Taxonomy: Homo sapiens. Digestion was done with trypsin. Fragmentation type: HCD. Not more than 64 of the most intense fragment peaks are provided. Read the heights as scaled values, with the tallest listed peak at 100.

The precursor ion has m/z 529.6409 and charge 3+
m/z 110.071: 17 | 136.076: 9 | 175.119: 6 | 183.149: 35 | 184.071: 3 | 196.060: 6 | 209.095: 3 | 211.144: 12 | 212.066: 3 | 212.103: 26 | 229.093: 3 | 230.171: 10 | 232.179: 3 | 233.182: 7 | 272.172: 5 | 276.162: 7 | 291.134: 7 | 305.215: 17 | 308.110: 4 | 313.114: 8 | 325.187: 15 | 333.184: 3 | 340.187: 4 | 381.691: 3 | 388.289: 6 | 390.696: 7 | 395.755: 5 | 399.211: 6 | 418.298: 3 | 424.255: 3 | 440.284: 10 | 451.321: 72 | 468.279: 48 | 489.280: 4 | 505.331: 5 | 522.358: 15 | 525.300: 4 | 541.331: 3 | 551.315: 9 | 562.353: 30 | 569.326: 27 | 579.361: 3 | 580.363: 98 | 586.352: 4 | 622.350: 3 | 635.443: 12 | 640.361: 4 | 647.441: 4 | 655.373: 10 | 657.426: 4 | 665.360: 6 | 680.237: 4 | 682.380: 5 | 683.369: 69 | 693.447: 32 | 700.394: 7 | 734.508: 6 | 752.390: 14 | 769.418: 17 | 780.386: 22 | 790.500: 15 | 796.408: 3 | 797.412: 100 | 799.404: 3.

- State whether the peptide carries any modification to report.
  Yes, the peptide has a TMTpro tag on the N-terminus and a TMTpro tag on K8.

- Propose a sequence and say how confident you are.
  [TMTpro]-YTNNPLEK[TMTpro], 99%

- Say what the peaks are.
  451.321,y1
580.363,y2
693.447,y3
790.500,y4
395.755,y4^2+
468.279,b1
569.326,b2
683.369,b3
797.412,b4
562.353,y2-H2O
551.315,b2-H2O
665.360,b3-H2O
780.386,b4-NH3
440.284,a1
541.331,a2
655.373,a3
769.418,a4
183.149,int PL-CO
211.144,int PL
212.103,int NP
229.093,int NN
325.187,int NPL
340.187,int PLE
136.076,immonium Y
305.215,whole tag

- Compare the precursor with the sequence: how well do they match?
  The m/z calculates to 529.6393, so the error is +3.0 ppm.